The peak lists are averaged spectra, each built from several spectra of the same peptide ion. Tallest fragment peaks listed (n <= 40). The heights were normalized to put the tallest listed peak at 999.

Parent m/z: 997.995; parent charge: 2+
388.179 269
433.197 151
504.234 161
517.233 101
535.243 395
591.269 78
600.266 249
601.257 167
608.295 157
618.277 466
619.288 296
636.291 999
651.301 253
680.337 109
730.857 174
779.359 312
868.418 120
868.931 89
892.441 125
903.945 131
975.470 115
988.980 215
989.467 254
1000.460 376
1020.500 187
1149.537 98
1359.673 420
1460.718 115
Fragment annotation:
388.179: b4
433.197: y3
504.234: y4
517.233: b5-H2O
535.243: b5
608.295: a6
618.277: b6-H2O
619.288: b6-H2O+i
636.291: b6
651.301: y5
680.337: y11^2
730.857: y12^2
779.359: y6
868.418: y14^2
868.931: y14^2+i
892.441: y7
903.945: y15^2
975.470: b9
988.980: prec-H2O^2
989.467: prec-NH3^2
1020.500: y8
1149.537: y9
1359.673: y11
1460.718: y12
First choice: STAQFTPLEQIQFAEER
Match probability: 0.99
Share of listed intensity explained: 87%

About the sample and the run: organism=Zea mays. Peptide fragmentation: CID.